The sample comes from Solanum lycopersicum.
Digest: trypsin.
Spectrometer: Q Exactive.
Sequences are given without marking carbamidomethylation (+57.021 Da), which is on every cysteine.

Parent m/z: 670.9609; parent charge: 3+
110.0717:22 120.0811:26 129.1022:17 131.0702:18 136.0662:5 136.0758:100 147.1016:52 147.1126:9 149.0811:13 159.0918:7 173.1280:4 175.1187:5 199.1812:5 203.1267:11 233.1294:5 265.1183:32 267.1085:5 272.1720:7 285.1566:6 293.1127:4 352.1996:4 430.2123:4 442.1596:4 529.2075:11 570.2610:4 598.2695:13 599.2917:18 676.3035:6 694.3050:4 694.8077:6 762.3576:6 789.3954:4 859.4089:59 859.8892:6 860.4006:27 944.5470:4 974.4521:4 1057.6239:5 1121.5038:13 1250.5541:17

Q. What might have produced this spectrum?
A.
1) YESMIHEFDPYFNYR [firm]

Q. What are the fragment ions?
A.
mz,ion
175.1187,y1
599.2917,y4
762.3576,y5
859.4089,y6
430.2123,y6++
1121.5038,y8
1250.5541,y9
694.3050,y10++
859.8892,y13++
293.1127,b2
265.1183,a2
267.1085,int. HE
529.2075,int. HEFD
110.0717,immonium H
120.0811,immonium F
136.0758,immonium Y

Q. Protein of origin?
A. dolichyl-diphosphooligosaccharide--protein glycotransferase (LOC101259924, A0A3Q7FQI8), residues 54 to 68.